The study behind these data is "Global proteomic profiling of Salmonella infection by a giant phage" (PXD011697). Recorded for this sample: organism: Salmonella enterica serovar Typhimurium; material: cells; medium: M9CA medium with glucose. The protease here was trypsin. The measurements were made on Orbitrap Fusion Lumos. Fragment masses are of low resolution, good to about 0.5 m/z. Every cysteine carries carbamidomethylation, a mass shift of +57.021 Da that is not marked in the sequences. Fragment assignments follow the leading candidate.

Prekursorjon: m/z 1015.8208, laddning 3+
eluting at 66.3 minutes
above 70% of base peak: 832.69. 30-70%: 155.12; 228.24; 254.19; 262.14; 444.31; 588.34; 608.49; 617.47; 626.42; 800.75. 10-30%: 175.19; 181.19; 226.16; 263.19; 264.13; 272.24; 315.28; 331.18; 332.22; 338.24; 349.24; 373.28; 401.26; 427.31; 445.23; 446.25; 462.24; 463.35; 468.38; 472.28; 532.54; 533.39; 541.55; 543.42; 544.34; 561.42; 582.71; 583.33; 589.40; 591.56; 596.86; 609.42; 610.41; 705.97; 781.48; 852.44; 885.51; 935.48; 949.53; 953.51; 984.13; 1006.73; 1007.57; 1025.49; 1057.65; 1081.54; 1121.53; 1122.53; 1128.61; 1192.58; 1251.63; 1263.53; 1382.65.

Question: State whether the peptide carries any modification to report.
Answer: Yes, the peptide carries oxidation on M24.

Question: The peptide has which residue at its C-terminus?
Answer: Residue: arginine (R).

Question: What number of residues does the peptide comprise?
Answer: 29 residues.

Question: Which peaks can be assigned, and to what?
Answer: 175.19 [y1 +R]; 338.24 [y2 +Y]; 226.16 [y3++ +I]; 588.34 [y4 +H]; 949.53 [y7 +VM(ox)D]; 1121.53 [y9 +GD]; 561.42 [y9++]; 1192.58 [y10 +A]; 596.86 [y10++]; 1263.53 [y11 +A]; 705.97 [y12++ +F]; 832.69 [y15++ +PGV]; 228.24 [b2 +VQ]; 315.28 [b3 +S]; 610.41 [b6 +GTH]; 781.48 [b8 +GN]; 852.44 [b9 +A]; 953.51 [b10 +T]; 1081.54 [b11 +Q]; 541.55 [b11++]; 1382.65 [b14 +TSI]; 935.48 [b10-H2O]; 1251.63 [b13-H2O]; 589.40 [y4 M+1]; 1122.53 [y9 M+1]

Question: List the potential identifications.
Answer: VQSGTHGNATQTSIPGVFAAGDVM(ox)DHIYR, probability 99%

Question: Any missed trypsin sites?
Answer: No, none.

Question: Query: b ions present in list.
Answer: b2, b3, b6, b8, b9, b10, b11 and b14.

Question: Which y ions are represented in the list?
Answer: y1, y2, y3, y4, y7, y9, y10, y11, y12 and y15.

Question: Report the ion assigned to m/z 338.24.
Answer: m/z 338.24 is identified as y2, representing the last 2 residues (YR), charge 1+.